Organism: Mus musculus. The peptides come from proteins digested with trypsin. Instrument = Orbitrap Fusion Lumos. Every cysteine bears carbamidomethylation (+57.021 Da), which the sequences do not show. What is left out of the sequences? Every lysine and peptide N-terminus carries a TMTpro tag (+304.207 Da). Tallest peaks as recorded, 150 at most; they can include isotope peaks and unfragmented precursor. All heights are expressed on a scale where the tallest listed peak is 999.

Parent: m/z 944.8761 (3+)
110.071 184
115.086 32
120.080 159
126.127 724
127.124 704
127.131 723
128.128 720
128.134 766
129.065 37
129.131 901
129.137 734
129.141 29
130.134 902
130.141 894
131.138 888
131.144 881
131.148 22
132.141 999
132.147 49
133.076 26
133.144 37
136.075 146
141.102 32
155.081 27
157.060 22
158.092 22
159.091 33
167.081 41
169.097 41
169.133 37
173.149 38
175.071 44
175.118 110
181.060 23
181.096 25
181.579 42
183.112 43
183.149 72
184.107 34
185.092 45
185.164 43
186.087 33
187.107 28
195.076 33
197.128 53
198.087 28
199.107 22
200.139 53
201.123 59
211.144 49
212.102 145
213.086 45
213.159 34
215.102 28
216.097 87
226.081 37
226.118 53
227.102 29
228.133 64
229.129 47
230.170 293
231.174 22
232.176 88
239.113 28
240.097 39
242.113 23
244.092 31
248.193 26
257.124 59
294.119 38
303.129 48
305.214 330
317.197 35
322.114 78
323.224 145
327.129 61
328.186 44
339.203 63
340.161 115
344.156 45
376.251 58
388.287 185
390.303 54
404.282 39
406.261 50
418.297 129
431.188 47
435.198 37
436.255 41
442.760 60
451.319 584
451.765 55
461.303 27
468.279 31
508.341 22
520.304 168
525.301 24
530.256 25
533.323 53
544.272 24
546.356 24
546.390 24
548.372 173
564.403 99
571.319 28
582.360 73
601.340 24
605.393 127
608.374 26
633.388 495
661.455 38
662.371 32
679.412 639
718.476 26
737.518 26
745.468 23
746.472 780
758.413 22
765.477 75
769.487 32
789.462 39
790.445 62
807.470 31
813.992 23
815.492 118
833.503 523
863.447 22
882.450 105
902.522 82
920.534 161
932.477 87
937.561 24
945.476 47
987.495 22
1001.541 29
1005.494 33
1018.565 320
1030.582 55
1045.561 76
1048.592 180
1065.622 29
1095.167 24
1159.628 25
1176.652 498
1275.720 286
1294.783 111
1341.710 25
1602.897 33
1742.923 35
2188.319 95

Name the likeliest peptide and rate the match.
TNILSSQQVIVDVLPNQPMK
Match probability: 0.99

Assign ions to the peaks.
tag reporter 126.127
tag reporter 127.124
tag reporter 127.131
tag reporter 128.128
tag reporter 128.134
tag reporter 129.131
tag reporter 129.137
tag reporter 129.141
tag reporter 130.134
tag reporter 130.141
tag reporter 131.138
tag reporter 131.144
tag reporter 131.148
tag reporter 132.141
tag reporter 132.147
tag reporter 133.144
int SS-H2O 157.060
int SS 175.071
int LS-H2O 183.112
int LP-CO 183.149
int PN-CO 184.107
int VI-CO 185.164
int VD-CO 187.107
int SQ-H2O 198.087
int NI-CO 200.139
int LS 201.123
int LP 211.144
int PN 212.102
int VI 213.159
int VD 215.102
int SQ 216.097
int QP 226.118
int NI 228.133
int QQ-CO 229.129
int QQ 257.124
int SSQ 303.129
intact tag 305.214
int IVD 328.186
int PNQ 340.161
int SQQ 344.156
b1 406.261
int SSQQ 431.188
y1 451.319
b2 520.304
y2 582.360
a3 605.393
b3 633.388
y3 679.412
a4 718.476
b4 746.472
y4-H2O 789.462
y4-NH3 790.445
y4 807.470
b5-H2O 815.492
b5 833.503
b6-H2O 902.522
b6 920.534
y6-NH3 1001.541
y6 1018.565
b7-H2O 1030.582
b7 1048.592
b8-NH3 1159.628
b8 1176.652
b9 1275.720
b12 1602.897

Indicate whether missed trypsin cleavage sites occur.
None.

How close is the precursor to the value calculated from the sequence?
Since the calculated m/z is 944.8765, the error works out to -0.4 ppm.

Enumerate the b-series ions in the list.
b1, b2, b3, b4, b5, b6, b7, b8, b9 and b12.